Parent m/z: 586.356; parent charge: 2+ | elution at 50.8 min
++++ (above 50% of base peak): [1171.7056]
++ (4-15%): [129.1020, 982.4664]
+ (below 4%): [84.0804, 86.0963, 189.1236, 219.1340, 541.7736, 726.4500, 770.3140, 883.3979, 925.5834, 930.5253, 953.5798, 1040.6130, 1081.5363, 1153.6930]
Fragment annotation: {"y2 +SL": 219.1340, "y8": 930.5253, "b6": 726.4500, "b8 +NI": 953.5798, "b9 +S": 1040.6130, "a8": 925.5834, "parent": 1171.7056, "imm(K-17)": 84.0804, "imm(L/I)": 86.0963}
Peptide call: KLLNEKNISL
Confidence: highly likely, 90%
Modified residues: none
Monoisotopic mass: 1170.6972 Da
Source protein: Thyroid receptor-interacting protein 11 (TRIP11, Q15643)
Protein positions: 1033-1042
Stretches of unproven order: K1-L2, L3-K6, N7-I8
Looks chimeric with: M[+15.9949]LQEHDLVVA, charge 2, m/z 585.80; its peaks: y2 189.1236, b6 770.3140, b7 883.3979, b8 982.4664, b9 1081.5363

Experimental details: The sample was prepared from Homo sapiens. Protease digestion: not performed. Instrument | Orbitrap Fusion.